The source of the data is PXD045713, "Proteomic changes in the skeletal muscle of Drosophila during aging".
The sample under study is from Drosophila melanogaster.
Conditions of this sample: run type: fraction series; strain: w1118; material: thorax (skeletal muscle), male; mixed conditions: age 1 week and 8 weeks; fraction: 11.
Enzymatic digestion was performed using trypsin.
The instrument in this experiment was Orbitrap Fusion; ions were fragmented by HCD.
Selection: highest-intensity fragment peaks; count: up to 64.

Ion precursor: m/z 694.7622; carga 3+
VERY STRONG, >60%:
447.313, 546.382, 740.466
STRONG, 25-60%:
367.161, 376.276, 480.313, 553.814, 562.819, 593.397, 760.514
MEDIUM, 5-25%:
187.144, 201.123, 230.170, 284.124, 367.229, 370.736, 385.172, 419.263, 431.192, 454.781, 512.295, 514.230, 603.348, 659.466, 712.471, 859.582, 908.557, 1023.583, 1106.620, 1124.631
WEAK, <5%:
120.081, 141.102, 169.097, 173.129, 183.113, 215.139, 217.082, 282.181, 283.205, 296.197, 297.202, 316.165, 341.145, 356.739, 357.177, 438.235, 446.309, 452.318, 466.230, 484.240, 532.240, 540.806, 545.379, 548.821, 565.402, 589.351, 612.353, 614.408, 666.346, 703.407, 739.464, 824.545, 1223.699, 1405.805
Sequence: [TMT6plex]-HIIFPADTVVTIVAK[TMT6plex], probability 0.99
Precursor mass error: -0.3 ppm
Matched intensity: 90%
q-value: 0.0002
From protein: Ataxin-2 homolog (Atx2, Q8SWR8)
Organism: Drosophila melanogaster
Measured neutral mass: 2081.265 Da
Order taken from the database: none
Ion assignments: [(376.28, "y1"), (447.31, "y2"), (546.38, "y3"), (659.47, "y4"), (760.51, "y5"), (859.58, "y6"), (367.23, "b1"), (480.31, "b2"), (593.40, "b3"), (297.20, "b3++"), (740.47, "b4"), (370.74, "b4++"), (419.26, "b5++"), (908.56, "b6"), (454.78, "b6++"), (1023.58, "b7"), (512.30, "b7++"), (1124.63, "b8"), (562.82, "b8++"), (1223.70, "b9"), (612.35, "b9++"), (1106.62, "b8-H2O"), (553.81, "b8-H2O++"), (603.35, "b9-H2O++"), (1405.81, "b11-H2O"), (703.41, "b11-H2O++"), (452.32, "a2"), (565.40, "a3"), (712.47, "a4"), (141.10, "int. PA-CO"), (169.10, "int. PA"), (173.13, "int. TV-CO"), (183.11, "int. TV-H2O"), (187.14, "int. TI-CO"), (201.12, "int. TV"), (215.14, "int. TI"), (217.08, "int. DT"), (284.12, "int. PAD"), (316.17, "int. FPA"), (385.17, "int. PADT"), (431.19, "int. FPAD"), (484.24, "int. PADTV"), (120.08, "immonium F"), (230.17, "whole tag")]